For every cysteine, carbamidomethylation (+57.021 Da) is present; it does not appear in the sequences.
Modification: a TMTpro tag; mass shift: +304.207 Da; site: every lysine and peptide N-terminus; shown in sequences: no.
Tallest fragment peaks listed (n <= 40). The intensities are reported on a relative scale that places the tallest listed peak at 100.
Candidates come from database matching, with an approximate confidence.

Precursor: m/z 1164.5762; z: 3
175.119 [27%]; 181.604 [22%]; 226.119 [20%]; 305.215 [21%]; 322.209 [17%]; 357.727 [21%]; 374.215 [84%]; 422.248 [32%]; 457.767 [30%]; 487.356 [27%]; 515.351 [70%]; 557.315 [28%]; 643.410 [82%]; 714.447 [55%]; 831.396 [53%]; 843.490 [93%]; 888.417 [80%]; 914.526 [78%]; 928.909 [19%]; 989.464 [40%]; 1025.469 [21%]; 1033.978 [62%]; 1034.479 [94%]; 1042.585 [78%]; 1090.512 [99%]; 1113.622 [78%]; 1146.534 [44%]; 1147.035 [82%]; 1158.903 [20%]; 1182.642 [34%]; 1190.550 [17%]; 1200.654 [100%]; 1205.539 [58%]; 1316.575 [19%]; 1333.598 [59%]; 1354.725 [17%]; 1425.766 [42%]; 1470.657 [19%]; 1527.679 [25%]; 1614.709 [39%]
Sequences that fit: {"PIQAEAQASPGAPINQSGHQDTTGPGSTDAQR": "firm"}
Modified residues: only the fixed ones | Monoisotopic mass: 3490.6998 Da | Precursor mass error: +2.0 ppm | Share of listed intensity explained: 91% | Bonds covered: 22 of 31 | From protein: Leucine-rich repeat flightless-interacting protein 1 (Lrrfip1, Q3UZ39) | Taxon: Mus musculus | Stretches of unproven order: P1-I2, P10-G11, P13-I14, N15-Q16, P25-D29, A30-Q31
Peak labels:
1200.65 b9+
1090.51 y11+
1034.48 y20++ isotope
843.49 b5+
374.22 y3+
1147.04 y23++ isotope
643.41 b3+
888.42 y9+
1113.62 b8+
914.53 b6+
1042.59 b7+
515.35 b2+
1033.98 y20++
1333.60 y13+
1205.54 y12+
714.45 b4+
831.40 y8+
1146.53 y23++
1425.77 b12+
989.46 y10+
1614.71 y16+
1182.64 b9-H2O+
175.12 y1+
487.36 a2+
1527.68 y15+
1025.47 y20-NH3++
305.22 cleaved tag
226.12 int. PGA
1158.90 p-NH3+++
1316.58 y13-NH3+
1470.66 y14+
928.91 y18++
1354.73 b11+

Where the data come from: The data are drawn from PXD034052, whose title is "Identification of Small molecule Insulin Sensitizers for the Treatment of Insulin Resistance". The sample comes from Mus musculus. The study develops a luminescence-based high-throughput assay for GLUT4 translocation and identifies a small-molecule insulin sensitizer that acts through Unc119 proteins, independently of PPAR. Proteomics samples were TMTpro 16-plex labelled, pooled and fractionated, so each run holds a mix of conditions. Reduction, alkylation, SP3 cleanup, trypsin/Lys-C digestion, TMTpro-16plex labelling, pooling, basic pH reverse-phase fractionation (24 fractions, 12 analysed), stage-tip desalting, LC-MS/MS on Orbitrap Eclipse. The sample: multiplex: pooled TMTpro-16plex channels of mixed experimental conditions. The sample was digested using trypsin. Acquired on Orbitrap Eclipse with HCD.